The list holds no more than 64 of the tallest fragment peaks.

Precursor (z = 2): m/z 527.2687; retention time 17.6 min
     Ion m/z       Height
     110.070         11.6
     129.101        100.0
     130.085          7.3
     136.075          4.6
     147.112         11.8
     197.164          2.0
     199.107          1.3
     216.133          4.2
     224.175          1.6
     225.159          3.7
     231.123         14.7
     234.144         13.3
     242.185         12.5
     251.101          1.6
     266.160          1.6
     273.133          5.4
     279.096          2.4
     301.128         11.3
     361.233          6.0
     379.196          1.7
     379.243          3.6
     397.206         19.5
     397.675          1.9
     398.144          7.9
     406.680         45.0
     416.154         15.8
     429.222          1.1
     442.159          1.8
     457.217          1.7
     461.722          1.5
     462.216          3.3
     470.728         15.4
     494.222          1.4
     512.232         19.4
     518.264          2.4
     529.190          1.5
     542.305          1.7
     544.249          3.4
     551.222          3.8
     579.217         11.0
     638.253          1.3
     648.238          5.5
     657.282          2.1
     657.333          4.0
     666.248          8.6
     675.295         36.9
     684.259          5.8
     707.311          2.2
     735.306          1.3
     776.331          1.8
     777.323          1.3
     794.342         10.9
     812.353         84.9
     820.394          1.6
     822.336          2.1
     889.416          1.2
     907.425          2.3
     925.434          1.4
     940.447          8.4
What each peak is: {"y1 +K": 147.112, "y2 +S": 234.144, "y3 +Y": 397.206, "y4 +D": 512.232, "y5 +Y": 675.295, "y6 +H": 812.353, "y6^2": 406.680, "y7 +K": 940.447, "y7^2": 470.728, "b2 +IK": 242.185, "b3 +H": 379.243, "b4 +Y": 542.305, "b5 +D": 657.333, "b6 +Y": 820.394, "b7 +S": 907.425, "y1-H2O": 129.101, "y1-NH3": 130.085, "y2-H2O": 216.133, "y3-H2O": 379.196, "y4-H2O": 494.222, "y5-H2O": 657.282, "y6-H2O": 794.342, "y6-H2O^2": 397.675, "y7-H2O^2": 461.722, "y7-NH3^2": 462.216, "b2-H2O": 224.175, "b2-NH3": 225.159, "b3-H2O": 361.233, "b7-H2O": 889.416, "parent-H2O^2": 518.264, "int. YS": 251.101, "int. KH": 266.160, "int. HY-CO": 273.133, "int. YD": 279.096, "int. HY": 301.128, "int. HYD": 416.154, "int. KHY": 429.222, "int. YDY": 442.159, "int. YDYS": 529.190, "int. KHYD": 544.249, "int. HYDY": 579.217, "imm. H": 110.070, "imm. Y": 136.075}
Call: IKHYDYSK
Certainty: 0.99
Theoretical neutral mass: 1052.5291 Da
Error: -5.9 ppm
Bond coverage: 7 of 7
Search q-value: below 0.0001
Protein's organism: Flavobacterium johnsoniae
Observed mass: 1052.523 Da
Residues the ladder does not order: none

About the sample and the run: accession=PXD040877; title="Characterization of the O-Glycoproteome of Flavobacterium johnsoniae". The analysed material came from Flavobacterium johnsoniae UW101. The study characterises the O-glycoproteome of the gliding Bacteroidota bacterium Flavobacterium johnsoniae, identifying glycosylation sites and the major glycan structure. Cells were fractionated into membrane (cell envelope), soluble and culture fluid fractions. Each fraction was separated by SDS-PAGE into 12 bands and analysed. The protease used was trypsin. Acquisition instrument: Orbitrap Fusion Lumos.